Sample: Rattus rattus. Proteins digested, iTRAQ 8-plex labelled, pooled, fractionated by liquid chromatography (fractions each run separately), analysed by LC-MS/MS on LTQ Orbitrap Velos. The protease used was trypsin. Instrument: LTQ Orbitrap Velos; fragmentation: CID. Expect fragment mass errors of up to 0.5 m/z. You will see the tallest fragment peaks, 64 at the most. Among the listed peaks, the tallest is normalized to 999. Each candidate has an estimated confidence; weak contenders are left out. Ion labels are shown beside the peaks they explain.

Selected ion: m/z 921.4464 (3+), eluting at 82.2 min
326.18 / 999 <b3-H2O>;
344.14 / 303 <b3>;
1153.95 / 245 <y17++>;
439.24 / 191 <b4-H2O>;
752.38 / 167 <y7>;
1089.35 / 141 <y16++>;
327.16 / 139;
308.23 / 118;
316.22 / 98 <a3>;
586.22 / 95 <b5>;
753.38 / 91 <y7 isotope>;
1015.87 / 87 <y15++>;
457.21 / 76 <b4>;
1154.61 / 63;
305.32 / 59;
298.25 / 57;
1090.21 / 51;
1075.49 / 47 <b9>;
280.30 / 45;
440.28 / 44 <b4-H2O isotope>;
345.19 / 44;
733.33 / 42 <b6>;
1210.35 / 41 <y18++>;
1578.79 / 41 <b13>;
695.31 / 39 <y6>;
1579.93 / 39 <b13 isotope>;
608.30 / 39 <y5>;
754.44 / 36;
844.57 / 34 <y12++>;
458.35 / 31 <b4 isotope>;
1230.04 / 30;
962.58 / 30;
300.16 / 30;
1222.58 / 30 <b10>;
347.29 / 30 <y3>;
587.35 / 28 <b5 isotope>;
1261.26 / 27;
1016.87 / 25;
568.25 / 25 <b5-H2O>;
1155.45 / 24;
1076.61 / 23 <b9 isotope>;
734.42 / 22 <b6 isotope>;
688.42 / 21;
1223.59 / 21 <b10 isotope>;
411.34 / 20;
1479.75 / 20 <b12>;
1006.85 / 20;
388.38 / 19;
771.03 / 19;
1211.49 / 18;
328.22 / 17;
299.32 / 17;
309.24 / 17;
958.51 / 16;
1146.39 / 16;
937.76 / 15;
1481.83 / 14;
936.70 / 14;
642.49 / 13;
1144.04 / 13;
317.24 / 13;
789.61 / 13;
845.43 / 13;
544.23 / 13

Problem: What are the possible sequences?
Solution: (ac)-AETLEFNDIFQEVK(itraq8)GSM(ox)NDGR
Match confidence: 99%

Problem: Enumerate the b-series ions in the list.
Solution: b3, b4, b5, b6, b9, b10, b12 and b13.

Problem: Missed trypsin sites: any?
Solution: 1 altogether: after K14.

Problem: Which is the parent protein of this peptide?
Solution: FACT complex subunit SSRP1 (Ssrp1, Q04931, Rattus norvegicus), residues 2 to 22.

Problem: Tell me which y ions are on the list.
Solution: y3, y5, y6, y7, y12, y15, y16, y17 and y18.